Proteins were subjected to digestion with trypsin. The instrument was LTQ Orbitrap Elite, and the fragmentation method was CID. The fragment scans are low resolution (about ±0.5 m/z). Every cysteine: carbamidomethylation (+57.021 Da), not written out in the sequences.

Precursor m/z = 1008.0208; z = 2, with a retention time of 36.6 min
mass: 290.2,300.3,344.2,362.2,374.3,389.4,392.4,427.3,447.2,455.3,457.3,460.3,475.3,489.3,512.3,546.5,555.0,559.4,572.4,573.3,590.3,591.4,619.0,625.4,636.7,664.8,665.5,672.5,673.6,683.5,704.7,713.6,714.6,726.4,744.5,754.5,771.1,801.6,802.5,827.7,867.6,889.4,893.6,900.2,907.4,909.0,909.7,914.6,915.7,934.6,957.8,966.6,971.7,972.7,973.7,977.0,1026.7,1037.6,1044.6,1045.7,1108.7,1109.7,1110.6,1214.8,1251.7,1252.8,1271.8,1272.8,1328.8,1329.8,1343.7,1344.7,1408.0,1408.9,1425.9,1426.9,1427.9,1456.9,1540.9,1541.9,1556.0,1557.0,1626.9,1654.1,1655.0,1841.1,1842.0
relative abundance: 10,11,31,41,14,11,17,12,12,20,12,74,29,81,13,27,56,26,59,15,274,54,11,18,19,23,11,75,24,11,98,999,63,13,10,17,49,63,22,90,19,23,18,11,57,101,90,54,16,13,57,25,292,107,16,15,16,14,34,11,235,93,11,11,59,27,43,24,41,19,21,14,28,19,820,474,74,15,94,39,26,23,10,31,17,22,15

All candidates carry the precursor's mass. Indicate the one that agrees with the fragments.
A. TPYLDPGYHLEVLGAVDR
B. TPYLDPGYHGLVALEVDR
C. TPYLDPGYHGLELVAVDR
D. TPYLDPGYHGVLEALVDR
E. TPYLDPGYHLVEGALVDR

C, peptide TPYLDPGYHGLELVAVDR. Match counts for b and y ions: 27 for A, 28 for B, 34 for C, 27 for D and 26 for E.

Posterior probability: 0.99
Identified fragments:
713.6	y(13)^2
1425.9	y(13)
1426.9	y(13) isotope
971.7	y(9)
590.3	b(5)
1108.7	y(10)
972.7	y(9) isotope
909.0	y(16)^2
704.7	y(13)-18^2
1540.9	y(14)
1109.7	y(10) isotope
827.7	y(15)^2
672.5	y(6)
460.3	y(4)
801.6	y(7)
572.4	b(5)-18
907.4	b(8)
957.8	y(17)^2
555.0	y(10)^2
591.4	b(5) isotope
914.6	y(8)
771.1	y(14)^2
1271.8	y(11)
362.2	b(3)
1328.8	y(12)
1541.9	y(14) isotope
1044.6	b(9)
344.2	b(3)-18
1654.1	y(15)
475.3	b(4)
1408.0	y(13)-18
559.4	y(5)
1556.0	b(14)
673.6	y(6) isotope
1272.8	y(11) isotope
889.4	b(8)-18
1557.0	b(14) isotope
802.5	y(7) isotope
1841.1	b(17)
1343.7	b(12)
1329.8	y(12) isotope
1655.0	y(15) isotope
915.7	y(8) isotope
1842.0	b(17) isotope
573.3	b(5)-18 isotope
1344.7	b(12) isotope
1045.7	b(9) isotope
1626.9	b(15)
290.2	y(2)